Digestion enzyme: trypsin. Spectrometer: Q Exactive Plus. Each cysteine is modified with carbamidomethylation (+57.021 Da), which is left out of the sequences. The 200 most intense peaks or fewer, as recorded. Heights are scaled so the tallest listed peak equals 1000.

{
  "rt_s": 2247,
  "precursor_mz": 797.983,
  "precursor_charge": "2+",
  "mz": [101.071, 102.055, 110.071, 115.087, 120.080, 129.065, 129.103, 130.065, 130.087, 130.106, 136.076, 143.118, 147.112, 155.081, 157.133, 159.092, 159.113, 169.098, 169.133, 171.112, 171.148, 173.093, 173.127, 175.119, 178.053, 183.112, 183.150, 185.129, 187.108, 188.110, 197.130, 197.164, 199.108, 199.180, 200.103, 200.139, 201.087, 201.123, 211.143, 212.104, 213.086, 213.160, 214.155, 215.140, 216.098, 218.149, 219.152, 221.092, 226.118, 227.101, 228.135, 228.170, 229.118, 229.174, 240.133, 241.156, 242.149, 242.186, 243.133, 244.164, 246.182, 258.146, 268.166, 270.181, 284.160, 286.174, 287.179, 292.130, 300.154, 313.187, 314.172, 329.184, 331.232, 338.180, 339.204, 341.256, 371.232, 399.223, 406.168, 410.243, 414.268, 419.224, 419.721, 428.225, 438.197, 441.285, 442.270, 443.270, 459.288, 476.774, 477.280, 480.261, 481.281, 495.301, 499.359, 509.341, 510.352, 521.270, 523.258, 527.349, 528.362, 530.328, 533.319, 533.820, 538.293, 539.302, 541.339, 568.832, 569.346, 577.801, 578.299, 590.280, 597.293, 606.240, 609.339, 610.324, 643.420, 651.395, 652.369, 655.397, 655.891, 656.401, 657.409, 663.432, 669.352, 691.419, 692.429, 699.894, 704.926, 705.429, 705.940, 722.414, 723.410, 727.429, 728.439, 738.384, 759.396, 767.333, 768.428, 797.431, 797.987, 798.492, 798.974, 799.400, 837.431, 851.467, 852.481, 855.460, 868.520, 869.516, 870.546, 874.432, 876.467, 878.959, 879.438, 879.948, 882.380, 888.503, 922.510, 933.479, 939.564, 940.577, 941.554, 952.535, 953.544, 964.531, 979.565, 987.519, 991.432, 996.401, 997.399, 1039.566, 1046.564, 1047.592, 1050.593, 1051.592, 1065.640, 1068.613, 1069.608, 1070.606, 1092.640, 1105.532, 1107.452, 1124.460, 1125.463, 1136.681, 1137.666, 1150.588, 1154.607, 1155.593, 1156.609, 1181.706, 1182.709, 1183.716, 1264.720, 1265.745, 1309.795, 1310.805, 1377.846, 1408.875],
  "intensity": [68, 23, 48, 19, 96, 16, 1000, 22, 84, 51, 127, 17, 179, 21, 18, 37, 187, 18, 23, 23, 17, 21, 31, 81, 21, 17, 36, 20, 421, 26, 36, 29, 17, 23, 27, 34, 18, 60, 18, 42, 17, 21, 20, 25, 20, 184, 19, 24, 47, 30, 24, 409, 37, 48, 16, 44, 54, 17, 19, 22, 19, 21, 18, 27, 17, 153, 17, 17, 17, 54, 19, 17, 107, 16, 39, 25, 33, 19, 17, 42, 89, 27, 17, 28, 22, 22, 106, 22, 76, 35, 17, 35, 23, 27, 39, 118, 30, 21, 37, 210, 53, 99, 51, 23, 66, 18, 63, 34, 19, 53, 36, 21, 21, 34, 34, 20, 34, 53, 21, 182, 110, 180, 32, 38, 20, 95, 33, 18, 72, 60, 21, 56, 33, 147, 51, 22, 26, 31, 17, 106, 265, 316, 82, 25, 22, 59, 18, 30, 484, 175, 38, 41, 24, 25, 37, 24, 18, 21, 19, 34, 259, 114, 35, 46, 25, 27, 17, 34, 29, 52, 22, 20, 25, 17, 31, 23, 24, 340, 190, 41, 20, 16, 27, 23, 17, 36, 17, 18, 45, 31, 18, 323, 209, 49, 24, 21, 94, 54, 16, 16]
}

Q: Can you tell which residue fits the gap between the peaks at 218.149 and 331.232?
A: The match is leucine or isoleucine (L/I): gap 113.083, residue mass 113.084.

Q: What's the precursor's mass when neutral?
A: That works out to 1593.951 Da: (m/z − 1.00728) × 2.

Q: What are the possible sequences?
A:
#1 SVVKLEAPQLAQIAK (confidence 0.99)

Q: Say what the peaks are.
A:
| m/z | ion |
|---|---|
| 147.112 | y1 |
| 218.149 | y2 |
| 331.232 | y3 |
| 459.288 | y4 |
| 530.328 | y5 |
| 643.420 | y6 |
| 868.520 | y8 |
| 939.564 | y9 |
| 1068.613 | y10 |
| 1181.706 | y11 |
| 1309.795 | y12 |
| 655.397 | y12^2 |
| 704.926 | y13^2 |
| 187.108 | b2 |
| 286.174 | b3 |
| 414.268 | b4 |
| 527.349 | b5 |
| 727.429 | b7 |
| 952.535 | b9 |
| 476.774 | b9^2 |
| 1065.640 | b10 |
| 533.319 | b10^2 |
| 1136.681 | b11 |
| 568.832 | b11^2 |
| 1264.720 | b12 |
| 129.103 | y1-18 |
| 130.087 | y1-17 |
| 200.139 | y2-18 |
| 201.123 | y2-17 |
| 442.270 | y4-17 |
| 1050.593 | y10-18 |
| 169.098 | b2-18 |
| 268.166 | b3-18 |
| 509.341 | b5-18 |
| 159.113 | a2 |
| 499.359 | a5 |
| 157.133 | internal LA-28 |
| 173.093 | internal EA-28 |
| 185.129 | internal LA |
| 200.103 | internal AQ |
| 201.087 | internal EA |
| 214.155 | internal QL-28 |
| 215.140 | internal LE-28 |
| 226.118 | internal PQ |
| 228.170 | internal VK |
| 242.149 | internal QL |
| 242.186 | internal KL |
| 243.133 | internal LE |
| 313.187 | internal QLA |
| 314.172 | internal LEA |
| 339.204 | internal PQL |
| 538.293 | internal PQLAQ |
| 101.071 | Q immonium |
| 102.055 | E immonium |
| 130.106 | y1-18 M+1 |
| 188.110 | b2 M+1 |
| 219.152 | y2 M+1 |
| 229.174 | internal VK M+1 |
| 287.179 | b3 M+1 |
| 443.270 | y4-17 M+1 |
| 477.280 | b9^2 M+1 |
| 533.820 | b10^2 M+1 |
| 539.302 | internal PQLAQ M+1 |
| 705.429 | y13^2 M+1 |
| 728.439 | b7 M+1 |
| 869.516 | y8 M+1 |
| 953.544 | b9 M+1 |
| 1051.592 | y10-18 M+1 |
| 1069.608 | y10 M+1 |
| 1070.606 | y10 M+2 |
| 1182.709 | y11 M+1 |
| 1183.716 | y11 M+2 |
| 1310.805 | y12 M+1 |

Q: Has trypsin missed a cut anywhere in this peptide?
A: The count is 1, after K4.